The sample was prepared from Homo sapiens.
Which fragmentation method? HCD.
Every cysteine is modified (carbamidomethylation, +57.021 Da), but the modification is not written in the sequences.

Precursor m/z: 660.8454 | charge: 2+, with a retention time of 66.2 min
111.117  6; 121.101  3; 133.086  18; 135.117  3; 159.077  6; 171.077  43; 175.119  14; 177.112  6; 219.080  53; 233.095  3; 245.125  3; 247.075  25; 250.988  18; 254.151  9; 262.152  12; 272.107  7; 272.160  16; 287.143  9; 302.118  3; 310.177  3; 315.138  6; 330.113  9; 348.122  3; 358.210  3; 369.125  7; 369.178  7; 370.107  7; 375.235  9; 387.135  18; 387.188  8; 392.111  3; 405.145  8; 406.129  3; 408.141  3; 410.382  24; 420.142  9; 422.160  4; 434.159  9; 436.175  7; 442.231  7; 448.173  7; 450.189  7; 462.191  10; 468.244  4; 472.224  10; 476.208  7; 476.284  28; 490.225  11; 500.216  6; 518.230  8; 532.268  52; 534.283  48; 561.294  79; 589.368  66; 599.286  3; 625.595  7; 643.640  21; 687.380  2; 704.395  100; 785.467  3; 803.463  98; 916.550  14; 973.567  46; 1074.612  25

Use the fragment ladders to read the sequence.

A neutral mass of 1319.676 Da follows from the precursor at m/z 660.8454 with charge 2+.

y series (read from the C-terminus; start 19.018, water plus a proton):
y1 175.119: +156.101 = R
y2 262.152: +87.033 = S
y3 375.235: +113.083 = L/I
y4 476.284: +101.049 = T
y5 589.368: +113.084 = L/I
y6 704.395: +115.027 = D
y7 803.463: +99.068 = V
y8 916.550: +113.087 = L/I
y9 973.567: +57.017 = G
y10 1074.612: +101.045 = T
What is left from the last y ion to MH+: 246.07 = a gap that may be D + M (this step gives no order)

With a proton (1.007) as the starting point, the b ladder from the N-terminus reads:
b2 247.075: +246.068 = a gap that may be D + M (this step gives no order)
b3 348.122: +101.047 = T
b4 405.145: +57.023 = G
b5 518.230: +113.085 = L/I

So far the sequence reads <246.068>TGLVDLTLSR, with masses in place of the unread parts. I and L are not distinguished.

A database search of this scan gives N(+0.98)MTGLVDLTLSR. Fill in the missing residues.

N(+0.98)M accounts for the 246.068 gap (calc. 246.067).
Total: 1319.676 Da calculated, 1319.676 Da from the precursor.

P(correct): 0.99
Annotated peaks:
  175.119 y1
  262.152 y2
  375.235 y3
  476.284 y4
  589.368 y5
  704.395 y6
  803.463 y7
  916.550 y8
  973.567 y9
  1074.612 y10
  247.075 b2
  348.122 b3
  405.145 b4
  518.230 b5
  245.125 y2-NH3
  358.210 y3-NH3
  330.113 b3-H2O
  387.135 b4-H2O
  500.216 b5-H2O
  599.286 b6-H2O
  219.080 a2
  159.077 int(TG)
  233.095 int(MT)
  254.151 int(TGL-H2O)
  272.160 int(TGL)